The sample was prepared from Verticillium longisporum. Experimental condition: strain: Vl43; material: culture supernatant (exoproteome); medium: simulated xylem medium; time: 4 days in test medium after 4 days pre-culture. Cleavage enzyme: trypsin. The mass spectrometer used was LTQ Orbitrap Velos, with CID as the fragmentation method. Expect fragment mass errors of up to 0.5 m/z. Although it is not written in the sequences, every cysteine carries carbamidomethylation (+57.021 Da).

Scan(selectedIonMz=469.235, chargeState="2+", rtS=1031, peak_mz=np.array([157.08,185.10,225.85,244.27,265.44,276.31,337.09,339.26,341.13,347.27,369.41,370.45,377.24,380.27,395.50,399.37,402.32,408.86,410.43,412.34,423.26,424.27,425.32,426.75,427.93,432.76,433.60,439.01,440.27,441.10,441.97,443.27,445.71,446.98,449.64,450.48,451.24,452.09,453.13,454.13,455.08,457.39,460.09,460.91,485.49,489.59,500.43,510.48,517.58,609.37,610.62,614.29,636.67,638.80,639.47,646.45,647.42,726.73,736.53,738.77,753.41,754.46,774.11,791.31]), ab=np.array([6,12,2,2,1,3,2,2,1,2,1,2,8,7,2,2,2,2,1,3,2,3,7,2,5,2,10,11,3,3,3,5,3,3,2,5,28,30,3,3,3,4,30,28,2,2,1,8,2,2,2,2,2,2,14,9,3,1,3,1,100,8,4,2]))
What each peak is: 753.41 -> y6 | 460.09 -> p-18^2+ | 639.47 -> y5 | 185.10 -> b2 | 433.60 -> y7^2+ | 754.46 -> y6 13C | 157.08 -> a2 | 276.31 -> y2 | 347.27 -> y3 | 791.31 -> b7
Peptide: ALNEYAEK - very high, 99%
Calculated mass: 936.4553 Da
Cleavages seen: 6 of 7
Observed mass: 936.455 Da
Order taken from the database: E4-Y5